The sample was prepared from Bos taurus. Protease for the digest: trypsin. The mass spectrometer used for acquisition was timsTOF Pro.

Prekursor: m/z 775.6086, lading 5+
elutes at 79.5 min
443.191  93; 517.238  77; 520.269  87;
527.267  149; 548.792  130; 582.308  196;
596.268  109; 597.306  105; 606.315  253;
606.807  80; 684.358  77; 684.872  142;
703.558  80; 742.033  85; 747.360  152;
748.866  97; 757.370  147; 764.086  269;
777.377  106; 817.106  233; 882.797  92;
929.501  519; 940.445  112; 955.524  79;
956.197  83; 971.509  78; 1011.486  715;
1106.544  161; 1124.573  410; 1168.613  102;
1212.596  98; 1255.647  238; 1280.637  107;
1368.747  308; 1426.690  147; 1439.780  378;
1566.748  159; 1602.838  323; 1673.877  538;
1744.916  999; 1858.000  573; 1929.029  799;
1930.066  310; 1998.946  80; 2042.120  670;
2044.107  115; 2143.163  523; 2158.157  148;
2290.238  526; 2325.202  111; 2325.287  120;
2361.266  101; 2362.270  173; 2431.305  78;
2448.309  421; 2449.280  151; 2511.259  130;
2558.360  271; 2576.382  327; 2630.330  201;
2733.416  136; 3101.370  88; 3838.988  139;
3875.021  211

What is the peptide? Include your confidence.
1. ADIFLHENALSSQSAFTLAIAAYALSLGDKAHPQFR	firm, 99%

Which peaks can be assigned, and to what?
  684.358 y5
  1168.613 y10
  1255.647 y11
  1368.747 y12
  684.872 y12^2
  1439.780 y13
  1602.838 y14
  1673.877 y15
  1744.916 y16
  582.308 y16^3
  1858.000 y17
  929.501 y17^2
  1929.029 y18
  2042.120 y19
  2143.163 y20
  2290.238 y21
  764.086 y21^3
  2361.266 y22
  2448.309 y23
  2576.382 y24
  940.445 b8
  1011.486 b9
  1124.573 b10
  606.315 b11^2
  1426.690 b13
  757.370 b14^2
  2431.305 y23-NH3
  2558.360 y24-H2O
  2733.416 y26-NH3
  1106.544 b10-H2O
  597.306 b11-H2O^2
  1280.637 b12-H2O
  748.866 b14-NH3^2
  1566.748 b15-H2O
  2362.270 y22 iso1

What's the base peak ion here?
mz=1744.916; ion=y16; description=the last 16 residues (AAYALSLGDKAHPQFR), charge 1+